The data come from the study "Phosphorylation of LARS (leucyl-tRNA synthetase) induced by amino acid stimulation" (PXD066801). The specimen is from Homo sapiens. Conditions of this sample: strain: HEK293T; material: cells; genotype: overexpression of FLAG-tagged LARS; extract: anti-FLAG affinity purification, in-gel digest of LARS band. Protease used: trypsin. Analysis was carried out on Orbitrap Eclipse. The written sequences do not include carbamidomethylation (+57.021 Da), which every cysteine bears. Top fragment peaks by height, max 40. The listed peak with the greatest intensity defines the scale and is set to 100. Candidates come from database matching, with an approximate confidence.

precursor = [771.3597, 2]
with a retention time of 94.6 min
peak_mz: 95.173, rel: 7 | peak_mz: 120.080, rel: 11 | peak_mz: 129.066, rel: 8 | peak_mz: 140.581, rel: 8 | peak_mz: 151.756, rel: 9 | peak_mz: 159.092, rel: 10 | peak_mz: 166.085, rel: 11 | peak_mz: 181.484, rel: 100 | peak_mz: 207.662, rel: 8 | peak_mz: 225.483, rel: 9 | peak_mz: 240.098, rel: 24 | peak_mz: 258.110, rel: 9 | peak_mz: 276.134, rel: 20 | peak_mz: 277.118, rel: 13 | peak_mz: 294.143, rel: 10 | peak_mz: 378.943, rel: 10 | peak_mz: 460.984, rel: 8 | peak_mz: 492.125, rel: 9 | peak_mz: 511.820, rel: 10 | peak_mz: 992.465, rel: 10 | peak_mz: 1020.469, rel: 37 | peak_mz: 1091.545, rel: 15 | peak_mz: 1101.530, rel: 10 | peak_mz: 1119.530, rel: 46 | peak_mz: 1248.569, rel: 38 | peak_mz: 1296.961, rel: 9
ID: EFREEESLVEQF
Certainty: 0.90
Mods: none
Formula: C68H100N16O25
Calculated monoisotopic mass: 1540.7046 Da
Explained intensity: 45%
Source protein: DNA-dependent protein kinase catalytic subunit (PRKDC, P78527)
Location: 1088-1099
Species: Homo sapiens
Peptide ends: one end was not made by the enzyme
Residues the ladder does not order: E1-F2, R3-L8
Marked peaks:
mz,ion
120.080,F immonium
166.085,y1
276.134,y2-18
277.118,b2
294.143,y2
992.465,a8
1020.469,b8
1101.530,b9-18
1119.530,b9
1248.569,b10